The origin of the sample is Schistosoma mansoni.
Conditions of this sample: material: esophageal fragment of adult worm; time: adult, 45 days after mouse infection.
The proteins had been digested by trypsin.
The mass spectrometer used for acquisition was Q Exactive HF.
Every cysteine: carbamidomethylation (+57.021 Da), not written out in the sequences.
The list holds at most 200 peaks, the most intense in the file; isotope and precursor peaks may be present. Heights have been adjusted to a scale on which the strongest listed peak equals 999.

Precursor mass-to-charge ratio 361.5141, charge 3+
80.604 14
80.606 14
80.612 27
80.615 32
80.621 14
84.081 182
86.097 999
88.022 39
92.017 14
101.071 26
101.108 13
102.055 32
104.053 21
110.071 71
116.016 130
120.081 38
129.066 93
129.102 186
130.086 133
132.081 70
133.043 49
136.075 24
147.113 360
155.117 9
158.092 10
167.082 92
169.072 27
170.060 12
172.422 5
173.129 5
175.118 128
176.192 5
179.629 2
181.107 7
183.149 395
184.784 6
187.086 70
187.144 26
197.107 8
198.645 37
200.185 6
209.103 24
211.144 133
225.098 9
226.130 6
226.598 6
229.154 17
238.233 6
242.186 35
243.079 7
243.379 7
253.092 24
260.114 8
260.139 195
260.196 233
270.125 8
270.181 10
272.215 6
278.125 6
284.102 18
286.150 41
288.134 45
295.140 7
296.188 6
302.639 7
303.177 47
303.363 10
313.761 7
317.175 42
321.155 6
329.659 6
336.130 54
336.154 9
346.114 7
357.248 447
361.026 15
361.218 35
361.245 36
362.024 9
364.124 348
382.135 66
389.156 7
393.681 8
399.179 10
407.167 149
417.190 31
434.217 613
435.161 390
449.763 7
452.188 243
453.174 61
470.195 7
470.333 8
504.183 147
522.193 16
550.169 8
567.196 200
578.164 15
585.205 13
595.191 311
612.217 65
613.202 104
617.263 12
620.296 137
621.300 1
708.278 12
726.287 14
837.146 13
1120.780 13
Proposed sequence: EDHACIPLK, almost certain
Calculated monoisotopic mass: 1081.5226 Da | Matched intensity: 58% | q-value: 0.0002 | Protein match: Tr-type G domain-containing protein (A0A5K4F8X9) | Position in protein: 555-563 | Neutral mass: 1081.520 Da | Order not shown by the fragments: E1-H3
Peak identities: imm L/I 86.097; y3 357.248; int(IP-CO) 183.149; b4-H2O 435.161; y1 147.113; b3-H2O 364.124; b5-H2O 595.191; y2 260.196; y1-H2O 129.102; imm K-NH3 84.081; y1-NH3 130.086; int(IP) 211.144; b5 613.202; imm H 110.071; b3 382.135; b4 453.174; imm C(cam) 133.043; y2-H2O 242.186; a1 102.055; int(HA) 209.103; int(DH) 253.092; b6 726.287; a5 585.205; imm K 101.108; b6-H2O 708.278; int(DH-CO) 225.098; y4 470.333; int(HA-CO) 181.107